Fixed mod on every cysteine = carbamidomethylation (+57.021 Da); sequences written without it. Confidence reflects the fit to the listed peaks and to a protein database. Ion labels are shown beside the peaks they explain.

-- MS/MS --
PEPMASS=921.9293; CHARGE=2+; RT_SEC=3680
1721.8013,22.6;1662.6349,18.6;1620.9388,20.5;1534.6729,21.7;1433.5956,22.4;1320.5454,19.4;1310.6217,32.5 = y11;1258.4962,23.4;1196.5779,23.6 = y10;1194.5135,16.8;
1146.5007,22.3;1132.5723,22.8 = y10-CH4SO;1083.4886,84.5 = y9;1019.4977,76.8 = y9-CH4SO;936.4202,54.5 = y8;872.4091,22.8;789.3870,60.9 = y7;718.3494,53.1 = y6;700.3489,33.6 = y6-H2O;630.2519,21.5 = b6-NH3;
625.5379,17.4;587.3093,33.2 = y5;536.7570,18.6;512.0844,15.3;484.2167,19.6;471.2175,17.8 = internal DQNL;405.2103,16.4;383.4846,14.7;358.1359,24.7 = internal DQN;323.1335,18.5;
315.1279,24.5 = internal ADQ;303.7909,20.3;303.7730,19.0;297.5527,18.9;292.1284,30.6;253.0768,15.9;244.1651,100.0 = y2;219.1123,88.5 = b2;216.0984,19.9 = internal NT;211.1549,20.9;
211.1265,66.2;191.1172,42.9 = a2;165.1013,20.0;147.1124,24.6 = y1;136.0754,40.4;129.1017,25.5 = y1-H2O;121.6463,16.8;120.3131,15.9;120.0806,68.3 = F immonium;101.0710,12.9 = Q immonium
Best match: AFADQNLFM[+15.9949]AMNTQPK
Certainty: 0.99
Modified residues: oxidation on M9 | Formula: C80H123N21O25S2 | Share of listed intensity explained: 61% | Observed mass: 1841.844 Da | Residues the ladder does not order: A1-F2, A3-Q5, N12-Q14

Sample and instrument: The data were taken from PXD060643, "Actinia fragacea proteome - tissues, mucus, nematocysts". Sample source (organism): Actinia fragacea. Sample conditions: material: nematocysts; extract: SDT buffer protein extract, trypsin digest. The digest was prepared with trypsin. Recorded on Q Exactive HF.